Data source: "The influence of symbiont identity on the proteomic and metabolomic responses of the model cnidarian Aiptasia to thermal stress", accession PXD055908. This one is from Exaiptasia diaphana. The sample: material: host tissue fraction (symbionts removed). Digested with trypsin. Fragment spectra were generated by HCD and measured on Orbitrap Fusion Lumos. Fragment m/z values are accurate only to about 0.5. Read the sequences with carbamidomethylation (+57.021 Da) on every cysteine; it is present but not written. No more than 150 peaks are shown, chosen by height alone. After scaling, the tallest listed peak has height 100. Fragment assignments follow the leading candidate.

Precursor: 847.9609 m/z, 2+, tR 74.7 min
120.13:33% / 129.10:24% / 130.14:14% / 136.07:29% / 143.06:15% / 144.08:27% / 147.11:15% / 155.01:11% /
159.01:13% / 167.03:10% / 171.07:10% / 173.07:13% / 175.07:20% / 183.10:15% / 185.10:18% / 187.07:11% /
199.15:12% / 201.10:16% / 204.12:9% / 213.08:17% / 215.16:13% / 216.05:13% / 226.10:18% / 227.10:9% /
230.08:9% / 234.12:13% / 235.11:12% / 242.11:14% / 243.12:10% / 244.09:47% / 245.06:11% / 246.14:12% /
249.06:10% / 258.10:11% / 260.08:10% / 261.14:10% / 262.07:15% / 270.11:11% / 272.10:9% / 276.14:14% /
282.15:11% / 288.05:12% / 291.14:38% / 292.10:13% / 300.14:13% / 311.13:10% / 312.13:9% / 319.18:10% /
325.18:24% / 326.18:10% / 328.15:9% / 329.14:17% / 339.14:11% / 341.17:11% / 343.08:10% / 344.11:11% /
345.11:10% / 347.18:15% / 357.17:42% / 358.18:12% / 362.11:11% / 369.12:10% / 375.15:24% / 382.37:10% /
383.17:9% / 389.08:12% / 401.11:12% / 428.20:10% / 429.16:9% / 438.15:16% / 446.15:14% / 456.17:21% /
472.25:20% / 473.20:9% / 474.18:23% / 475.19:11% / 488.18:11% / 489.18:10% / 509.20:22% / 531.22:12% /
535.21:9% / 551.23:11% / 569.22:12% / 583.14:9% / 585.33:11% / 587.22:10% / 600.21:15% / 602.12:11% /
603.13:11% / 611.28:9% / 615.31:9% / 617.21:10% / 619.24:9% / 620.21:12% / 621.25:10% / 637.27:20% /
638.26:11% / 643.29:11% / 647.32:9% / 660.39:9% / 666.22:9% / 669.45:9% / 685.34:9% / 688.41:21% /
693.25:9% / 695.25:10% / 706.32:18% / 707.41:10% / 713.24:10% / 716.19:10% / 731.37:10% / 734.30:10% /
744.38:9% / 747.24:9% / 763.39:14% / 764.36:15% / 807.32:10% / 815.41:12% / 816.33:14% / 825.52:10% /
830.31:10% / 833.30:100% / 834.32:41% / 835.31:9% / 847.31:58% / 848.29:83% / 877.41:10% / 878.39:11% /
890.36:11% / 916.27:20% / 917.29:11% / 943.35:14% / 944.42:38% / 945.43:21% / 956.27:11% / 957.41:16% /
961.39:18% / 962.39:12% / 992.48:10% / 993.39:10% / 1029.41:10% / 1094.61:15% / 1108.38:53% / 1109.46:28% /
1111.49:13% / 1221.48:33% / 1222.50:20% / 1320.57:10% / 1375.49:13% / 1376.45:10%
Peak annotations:
362.11	y3
509.20	y4
637.27	y5
833.30	y7
961.39	y8
1108.38	y9
1221.48	y10
1320.57	y11
175.07	b2
262.07	b3
375.15	b4
474.18	b5
587.22	b6
734.30	b7
944.42	y8-17
244.09	b3-18
357.17	b4-18
456.17	b5-18
569.22	b6-18
347.18	a4
446.15	a5
147.11	y1 or a2
234.12	y2 or a3
120.13	imm. F
358.18	b4-18+i
638.26	y5+i
834.32	y7+i
945.43	y8-17+i
962.39	y8+i
1109.46	y9+i
1222.50	y10+i
Top hit: SSSIVLFQPVQFQSK, 99%
Chemical formula: C78H123N19O23
Error: +2.0 ppm
Bond coverage: 10 of 14
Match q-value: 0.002
Protein: Protein disulfide-isomerase (A0A913XLJ2)
Organism: Exaiptasia diaphana
Stretches of unproven order: P9-V10, Q13-K15